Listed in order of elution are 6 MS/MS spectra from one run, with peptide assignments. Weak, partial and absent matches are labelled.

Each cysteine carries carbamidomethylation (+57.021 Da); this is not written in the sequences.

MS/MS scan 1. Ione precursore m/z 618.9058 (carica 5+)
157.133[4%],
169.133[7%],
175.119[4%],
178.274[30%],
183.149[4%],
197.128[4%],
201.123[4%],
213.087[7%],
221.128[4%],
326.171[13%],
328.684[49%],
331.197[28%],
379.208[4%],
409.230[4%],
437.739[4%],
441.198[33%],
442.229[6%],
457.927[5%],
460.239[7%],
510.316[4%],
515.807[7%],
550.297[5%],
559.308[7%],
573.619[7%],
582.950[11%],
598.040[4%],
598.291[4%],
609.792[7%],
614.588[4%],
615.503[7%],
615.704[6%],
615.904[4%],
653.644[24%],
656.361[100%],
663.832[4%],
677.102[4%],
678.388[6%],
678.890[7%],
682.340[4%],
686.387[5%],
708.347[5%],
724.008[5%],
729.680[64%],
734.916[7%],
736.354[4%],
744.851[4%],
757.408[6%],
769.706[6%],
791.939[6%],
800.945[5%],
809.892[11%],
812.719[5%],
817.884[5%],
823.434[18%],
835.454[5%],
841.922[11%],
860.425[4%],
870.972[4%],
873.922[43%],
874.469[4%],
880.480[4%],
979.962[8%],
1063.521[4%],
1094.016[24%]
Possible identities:
1) LAEHVTYVHM[Oxidation]HNK[Acetyl]QPDLDFTPVEPSK	outside chance
Neutral mass: 3089.493 Da
Fragment matches:
157.133[4%] <a2>,
169.133[7%] <internal PV-CO>,
175.119[4%] <?>,
178.274[30%] <?>,
183.149[4%] <?>,
197.128[4%] <internal PV>,
201.123[4%] <internal VT>,
213.087[7%] <internal PD>,
221.128[4%] <?>,
326.171[13%] <internal PDL>,
328.684[49%] <y6++>,
331.197[28%] <y3>,
379.208[4%] <y7++>,
409.230[4%] <?>,
437.739[4%] <?>,
441.198[33%] <internal PDLD>,
442.229[6%] <y4-H2O>,
457.927[5%] <?>,
460.239[7%] <y4>,
510.316[4%] <?>,
515.807[7%] <?>,
550.297[5%] <b5>,
559.308[7%] <y5>,
573.619[7%] <?>,
582.950[11%] <b14+++>,
598.040[4%] <?>,
598.291[4%] <?>,
609.792[7%] <?>,
614.588[4%] <?>,
615.503[7%] <parent-NH3^5>,
615.704[6%] <parent-NH3^5 iso1>,
615.904[4%] <parent-NH3^5 iso2>,
653.644[24%] <b16+++>,
656.361[100%] <y6>,
663.832[4%] <y12-H2O++>,
677.102[4%] <?>,
678.388[6%] <?>,
678.890[7%] <?>,
682.340[4%] <?>,
686.387[5%] <?>,
708.347[5%] <?>,
724.008[5%] <?>,
729.680[64%] <b18+++>,
734.916[7%] <?>,
736.354[4%] <?>,
744.851[4%] <?>,
757.408[6%] <y7>,
769.706[6%] <?>,
791.939[6%] <?>,
800.945[5%] <?>,
809.892[11%] <b13++>,
812.719[5%] <?>,
817.884[5%] <?>,
823.434[18%] <?>,
835.454[5%] <?>,
841.922[11%] <?>,
860.425[4%] <?>,
870.972[4%] <?>,
873.922[43%] <b14++>,
874.469[4%] <?>,
880.480[4%] <?>,
979.962[8%] <b16++>,
1063.521[4%] <?>,
1094.016[24%] <b18++>

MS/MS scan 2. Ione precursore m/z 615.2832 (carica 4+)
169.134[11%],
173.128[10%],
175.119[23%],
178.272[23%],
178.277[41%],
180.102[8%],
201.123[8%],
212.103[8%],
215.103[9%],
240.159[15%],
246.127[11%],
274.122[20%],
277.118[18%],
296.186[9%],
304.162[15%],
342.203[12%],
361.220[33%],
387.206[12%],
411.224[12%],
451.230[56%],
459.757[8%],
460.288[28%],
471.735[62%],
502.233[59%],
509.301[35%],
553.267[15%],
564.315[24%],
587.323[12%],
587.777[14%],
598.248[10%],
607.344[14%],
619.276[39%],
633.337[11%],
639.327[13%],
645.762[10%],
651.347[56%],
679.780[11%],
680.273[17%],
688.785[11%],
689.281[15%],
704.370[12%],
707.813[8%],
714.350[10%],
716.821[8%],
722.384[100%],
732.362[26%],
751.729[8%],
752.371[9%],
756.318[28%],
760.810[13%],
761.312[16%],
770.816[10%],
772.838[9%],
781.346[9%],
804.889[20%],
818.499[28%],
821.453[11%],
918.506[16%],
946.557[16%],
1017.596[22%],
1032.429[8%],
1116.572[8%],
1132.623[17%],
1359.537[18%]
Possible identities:
1) LM[Oxidation]QTEIFEEESYPVASLFER + an aluminium ion in place of three protons (+23.958 Da) (site open)	probable
Neutral mass: 2457.104 Da
Fragment matches:
169.134[11%] <?>,
173.128[10%] <?>,
175.119[23%] <y1>,
178.272[23%] <?>,
178.277[41%] <?>,
180.102[8%] <?>,
201.123[8%] <?>,
212.103[8%] <?>,
215.103[9%] <?>,
240.159[15%] <?>,
246.127[11%] <?>,
274.122[20%] <?>,
277.118[18%] <?>,
296.186[9%] <?>,
304.162[15%] <y2>,
342.203[12%] <?>,
361.220[33%] <?>,
387.206[12%] <?>,
411.224[12%] <?>,
451.230[56%] <y3>,
459.757[8%] <y8++>,
460.288[28%] <?>,
471.735[62%] <?>,
502.233[59%] <?>,
509.301[35%] <?>,
553.267[15%] <?>,
564.315[24%] <y4>,
587.323[12%] <?>,
587.777[14%] <?>,
598.248[10%] <?>,
607.344[14%] <?>,
619.276[39%] <b5>,
633.337[11%] <y5-H2O>,
639.327[13%] <?>,
645.762[10%] <?>,
651.347[56%] <y5>,
679.780[11%] <?>,
680.273[17%] <?>,
688.785[11%] <?>,
689.281[15%] <?>,
704.370[12%] <y6-H2O>,
707.813[8%] <?>,
714.350[10%] <b6-H2O>,
716.821[8%] <?>,
722.384[100%] <y6>,
732.362[26%] <b6>,
751.729[8%] <?>,
752.371[9%] <?>,
756.318[28%] <?>,
760.810[13%] <?>,
761.312[16%] <?>,
770.816[10%] <?>,
772.838[9%] <?>,
781.346[9%] <y13-H2O++>,
804.889[20%] <?>,
818.499[28%] <?>,
821.453[11%] <y7>,
918.506[16%] <y8>,
946.557[16%] <?>,
1017.596[22%] <?>,
1032.429[8%] <b8>,
1116.572[8%] <?>,
1132.623[17%] <?>,
1359.537[18%] <b11-H2O>

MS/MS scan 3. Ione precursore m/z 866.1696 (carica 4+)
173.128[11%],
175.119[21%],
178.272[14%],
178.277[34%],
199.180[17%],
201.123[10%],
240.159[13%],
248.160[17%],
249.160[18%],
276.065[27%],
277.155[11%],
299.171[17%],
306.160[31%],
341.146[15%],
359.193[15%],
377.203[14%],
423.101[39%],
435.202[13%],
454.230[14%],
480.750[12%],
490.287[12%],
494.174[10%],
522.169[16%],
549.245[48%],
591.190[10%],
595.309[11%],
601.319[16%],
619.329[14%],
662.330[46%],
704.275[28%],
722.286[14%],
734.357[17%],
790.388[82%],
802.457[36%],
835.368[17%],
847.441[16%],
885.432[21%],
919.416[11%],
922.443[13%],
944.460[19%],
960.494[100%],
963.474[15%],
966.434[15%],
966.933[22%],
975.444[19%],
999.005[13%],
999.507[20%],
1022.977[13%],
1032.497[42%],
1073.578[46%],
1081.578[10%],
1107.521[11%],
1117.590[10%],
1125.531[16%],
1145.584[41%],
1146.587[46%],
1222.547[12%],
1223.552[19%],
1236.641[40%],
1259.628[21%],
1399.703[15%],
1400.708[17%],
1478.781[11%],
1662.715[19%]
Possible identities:
1) ILDEREEFINNTTDEELYYIK[Acetyl]QLNEMR selected as M+1	probable
Backbone bonds with an ion: 14 of 26 | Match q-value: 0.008 | Neutral mass: 3460.649 Da (M+1 peak)
Fragment matches:
173.128[11%] <?>,
175.119[21%] <y1>,
178.272[14%] <?>,
178.277[34%] <?>,
199.180[17%] <a2>,
201.123[10%] <?>,
240.159[13%] <?>,
248.160[17%] <?>,
249.160[18%] <internal LY-CO>,
276.065[27%] <?>,
277.155[11%] <internal LY>,
299.171[17%] <internal K[Acetyl]Q>,
306.160[31%] <y2>,
341.146[15%] <?>,
359.193[15%] <?>,
377.203[14%] <?>,
423.101[39%] <?>,
435.202[13%] <y3>,
454.230[14%] <?>,
480.750[12%] <y7++>,
490.287[12%] <?>,
494.174[10%] <?>,
522.169[16%] <?>,
549.245[48%] <y4>,
591.190[10%] <?>,
595.309[11%] <?>,
601.319[16%] <?>,
619.329[14%] <?>,
662.330[46%] <y5>,
704.275[28%] <?>,
722.286[14%] <?>,
734.357[17%] <?>,
790.388[82%] <y6>,
802.457[36%] <?>,
835.368[17%] <?>,
847.441[16%] <?>,
885.432[21%] <b7>,
919.416[11%] <?>,
922.443[13%] <?>,
944.460[19%] <?>,
960.494[100%] <y7>,
963.474[15%] <?>,
966.434[15%] <b16-NH3++>,
966.933[22%] <b16-NH3++ iso1>,
975.444[19%] <?>,
999.005[13%] <?>,
999.507[20%] <?>,
1022.977[13%] <b17-NH3++>,
1032.497[42%] <b8>,
1073.578[46%] <y8>,
1081.578[10%] <?>,
1107.521[11%] <?>,
1117.590[10%] <a9>,
1125.531[16%] <?>,
1145.584[41%] <b9>,
1146.587[46%] <b9 iso1>,
1222.547[12%] <?>,
1223.552[19%] <?>,
1236.641[40%] <y9>,
1259.628[21%] <b10>,
1399.703[15%] <y10>,
1400.708[17%] <y10 iso1>,
1478.781[11%] <?>,
1662.715[19%] <?>

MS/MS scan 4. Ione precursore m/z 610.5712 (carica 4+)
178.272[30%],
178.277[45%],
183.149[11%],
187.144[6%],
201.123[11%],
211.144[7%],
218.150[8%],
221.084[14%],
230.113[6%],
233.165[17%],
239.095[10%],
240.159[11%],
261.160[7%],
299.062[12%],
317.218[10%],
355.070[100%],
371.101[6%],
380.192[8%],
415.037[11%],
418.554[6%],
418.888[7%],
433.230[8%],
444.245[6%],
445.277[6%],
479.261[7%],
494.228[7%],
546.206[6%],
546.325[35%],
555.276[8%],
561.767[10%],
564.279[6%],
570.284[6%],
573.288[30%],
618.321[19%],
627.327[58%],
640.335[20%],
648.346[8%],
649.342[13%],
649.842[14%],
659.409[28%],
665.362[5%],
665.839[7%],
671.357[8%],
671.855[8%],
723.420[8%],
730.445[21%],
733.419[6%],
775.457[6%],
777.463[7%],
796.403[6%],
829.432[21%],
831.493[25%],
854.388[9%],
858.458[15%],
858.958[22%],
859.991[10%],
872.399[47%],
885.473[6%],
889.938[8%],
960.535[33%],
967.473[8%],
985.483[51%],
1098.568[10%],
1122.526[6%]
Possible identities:
1) KLSDEPSDIIPLFETAITQVAK, carrying an aluminium ion in place of three protons (+23.958 Da) at an undetermined site	probable
Neutral mass: 2438.256 Da
Fragment matches:
178.272[30%] <?>,
178.277[45%] <?>,
183.149[11%] <?>,
187.144[6%] <?>,
201.123[11%] <y2-NH3>,
211.144[7%] <?>,
218.150[8%] <y2>,
221.084[14%] <?>,
230.113[6%] <?>,
233.165[17%] <?>,
239.095[10%] <?>,
240.159[11%] <?>,
261.160[7%] <?>,
299.062[12%] <?>,
317.218[10%] <y3>,
355.070[100%] <?>,
371.101[6%] <?>,
380.192[8%] <?>,
415.037[11%] <?>,
418.554[6%] <?>,
418.888[7%] <?>,
433.230[8%] <?>,
444.245[6%] <b4>,
445.277[6%] <y4>,
479.261[7%] <?>,
494.228[7%] <?>,
546.206[6%] <?>,
546.325[35%] <y5>,
555.276[8%] <b5-H2O>,
561.767[10%] <?>,
564.279[6%] <?>,
570.284[6%] <?>,
573.288[30%] <b5>,
618.321[19%] <?>,
627.327[58%] <?>,
640.335[20%] <?>,
648.346[8%] <?>,
649.342[13%] <?>,
649.842[14%] <?>,
659.409[28%] <y6>,
665.362[5%] <?>,
665.839[7%] <?>,
671.357[8%] <y12++>,
671.855[8%] <y12++ iso1>,
723.420[8%] <?>,
730.445[21%] <y7>,
733.419[6%] <?>,
775.457[6%] <?>,
777.463[7%] <?>,
796.403[6%] <?>,
829.432[21%] <?>,
831.493[25%] <y8>,
854.388[9%] <b8-H2O>,
858.458[15%] <?>,
858.958[22%] <?>,
859.991[10%] <?>,
872.399[47%] <b8>,
885.473[6%] <y16++>,
889.938[8%] <?>,
960.535[33%] <?>,
967.473[8%] <b9-H2O>,
985.483[51%] <b9>,
1098.568[10%] <b10>,
1122.526[6%] <?>

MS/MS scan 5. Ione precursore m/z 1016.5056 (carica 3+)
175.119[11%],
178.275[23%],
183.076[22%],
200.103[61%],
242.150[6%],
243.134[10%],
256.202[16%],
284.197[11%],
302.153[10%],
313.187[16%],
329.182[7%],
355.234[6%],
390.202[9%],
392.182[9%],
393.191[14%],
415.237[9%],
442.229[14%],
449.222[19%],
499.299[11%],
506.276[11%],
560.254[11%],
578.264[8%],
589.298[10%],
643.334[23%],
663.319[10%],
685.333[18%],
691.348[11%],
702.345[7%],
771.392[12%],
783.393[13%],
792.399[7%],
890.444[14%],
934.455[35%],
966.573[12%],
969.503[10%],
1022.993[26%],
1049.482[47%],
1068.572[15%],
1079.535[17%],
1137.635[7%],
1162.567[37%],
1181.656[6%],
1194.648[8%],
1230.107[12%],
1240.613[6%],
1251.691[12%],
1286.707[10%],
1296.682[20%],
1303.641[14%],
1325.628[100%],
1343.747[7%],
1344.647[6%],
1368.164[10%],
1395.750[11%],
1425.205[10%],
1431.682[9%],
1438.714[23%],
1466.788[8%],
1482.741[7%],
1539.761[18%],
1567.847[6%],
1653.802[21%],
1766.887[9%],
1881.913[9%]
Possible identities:
1) AQIEFMK[Acetyl]IYDLNTIYIDYQHLSMR	probable
Mass error: +0.6 ppm | Backbone bonds with an ion: 20 of 23 | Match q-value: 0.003 | Neutral mass: 3046.495 Da
Fragment matches:
175.119[11%] <y1>,
178.275[23%] <?>,
183.076[22%] <b2-NH3>,
200.103[61%] <b2>,
242.150[6%] <internal QI>,
243.134[10%] <internal IE>,
256.202[16%] <internal K[Acetyl]I-CO>,
284.197[11%] <internal K[Acetyl]I>,
302.153[10%] <internal MK[Acetyl]>,
313.187[16%] <b3>,
329.182[7%] <internal LNT>,
355.234[6%] <?>,
390.202[9%] <internal IEF>,
392.182[9%] <internal IYD>,
393.191[14%] <y3>,
415.237[9%] <internal MK[Acetyl]I>,
442.229[14%] <b4>,
449.222[19%] <internal FMK[Acetyl]>,
499.299[11%] <?>,
506.276[11%] <y4>,
560.254[11%] <?>,
578.264[8%] <internal EFMK[Acetyl]>,
589.298[10%] <b5>,
643.334[23%] <y5>,
663.319[10%] <y10++>,
685.333[18%] <?>,
691.348[11%] <?>,
702.345[7%] <?>,
771.392[12%] <y6>,
783.393[13%] <?>,
792.399[7%] <?>,
890.444[14%] <b7>,
934.455[35%] <y7>,
966.573[12%] <?>,
969.503[10%] <?>,
1022.993[26%] <y16++>,
1049.482[47%] <y8>,
1068.572[15%] <?>,
1079.535[17%] <y17++>,
1137.635[7%] <?>,
1162.567[37%] <y9>,
1181.656[6%] <?>,
1194.648[8%] <?>,
1230.107[12%] <y19++>,
1240.613[6%] <?>,
1251.691[12%] <?>,
1286.707[10%] <?>,
1296.682[20%] <?>,
1303.641[14%] <y20++>,
1325.628[100%] <y10>,
1343.747[7%] <?>,
1344.647[6%] <?>,
1368.164[10%] <y21++>,
1395.750[11%] <?>,
1425.205[10%] <?>,
1431.682[9%] <?>,
1438.714[23%] <y11>,
1466.788[8%] <?>,
1482.741[7%] <?>,
1539.761[18%] <y12>,
1567.847[6%] <?>,
1653.802[21%] <y13>,
1766.887[9%] <y14>,
1881.913[9%] <y15>

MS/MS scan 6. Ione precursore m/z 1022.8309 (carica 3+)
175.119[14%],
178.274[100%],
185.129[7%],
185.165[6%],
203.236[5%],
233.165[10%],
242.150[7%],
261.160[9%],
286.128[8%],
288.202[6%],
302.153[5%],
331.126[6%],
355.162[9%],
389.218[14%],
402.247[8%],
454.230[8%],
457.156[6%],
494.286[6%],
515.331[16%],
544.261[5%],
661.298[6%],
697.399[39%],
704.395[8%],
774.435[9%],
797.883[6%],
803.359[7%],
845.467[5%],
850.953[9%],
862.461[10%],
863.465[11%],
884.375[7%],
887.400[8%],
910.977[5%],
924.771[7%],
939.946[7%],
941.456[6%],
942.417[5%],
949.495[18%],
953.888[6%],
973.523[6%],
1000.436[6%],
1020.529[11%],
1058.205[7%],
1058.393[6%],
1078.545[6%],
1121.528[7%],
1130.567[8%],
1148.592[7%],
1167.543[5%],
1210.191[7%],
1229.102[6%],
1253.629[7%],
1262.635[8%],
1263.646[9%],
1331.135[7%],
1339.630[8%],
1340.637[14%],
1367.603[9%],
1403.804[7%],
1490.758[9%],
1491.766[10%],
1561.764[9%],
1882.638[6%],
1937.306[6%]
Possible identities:
1) LFQASTMDAASQDPIGGLNQASGTSLSEIR selected as M+1	outside chance
2) LFQASTMDAASQDPIGGLN[Deamidated]QASGTSLSEIR	outside chance
3) LFQASTMDAASQ[Deamidated]DPIGGLNQASGTSLSEIR	outside chance
Neutral mass: 3065.471 Da (M+1 peak)
Fragment matches, taking the likeliest candidate:
175.119[14%] <y1>,
178.274[100%] <?>,
185.129[7%] <?>,
185.165[6%] <?>,
203.236[5%] <?>,
233.165[10%] <a2>,
242.150[7%] <?>,
261.160[9%] <b2>,
286.128[8%] <?>,
288.202[6%] <y2>,
302.153[5%] <?>,
331.126[6%] <?>,
355.162[9%] <?>,
389.218[14%] <b3>,
402.247[8%] <?>,
454.230[8%] <?>,
457.156[6%] <?>,
494.286[6%] <?>,
515.331[16%] <?>,
544.261[5%] <?>,
661.298[6%] <?>,
697.399[39%] <?>,
704.395[8%] <y6>,
774.435[9%] <?>,
797.883[6%] <?>,
803.359[7%] <?>,
845.467[5%] <?>,
850.953[9%] <?>,
862.461[10%] <y8>,
863.465[11%] <y8 iso1>,
884.375[7%] <?>,
887.400[8%] <?>,
910.977[5%] <?>,
924.771[7%] <?>,
939.946[7%] <?>,
941.456[6%] <?>,
942.417[5%] <?>,
949.495[18%] <y9>,
953.888[6%] <?>,
973.523[6%] <?>,
1000.436[6%] <?>,
1020.529[11%] <y10>,
1058.205[7%] <?>,
1058.393[6%] <?>,
1078.545[6%] <?>,
1121.528[7%] <?>,
1130.567[8%] <?>,
1148.592[7%] <y11>,
1167.543[5%] <?>,
1210.191[7%] <?>,
1229.102[6%] <?>,
1253.629[7%] <?>,
1262.635[8%] <y12>,
1263.646[9%] <y12 iso1>,
1331.135[7%] <?>,
1339.630[8%] <?>,
1340.637[14%] <?>,
1367.603[9%] <?>,
1403.804[7%] <?>,
1490.758[9%] <?>,
1491.766[10%] <?>,
1561.764[9%] <?>,
1882.638[6%] <?>,
1937.306[6%] <?>

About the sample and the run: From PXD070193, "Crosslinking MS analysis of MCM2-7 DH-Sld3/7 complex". The sample originates from Saccharomyces cerevisiae. Conditions of this sample: run type: fraction series; material: purified MCM2-7 double hexamer-Sld3/Sld7 protein complex; treatment: BS3 crosslinking; dose: 5 mM BS3; extract: tryptic peptides, size exclusion enriched crosslinked peptides; fraction: SEC fraction 7. The proteins underwent trypsin digestion. Analysis was carried out on Orbitrap Fusion Lumos.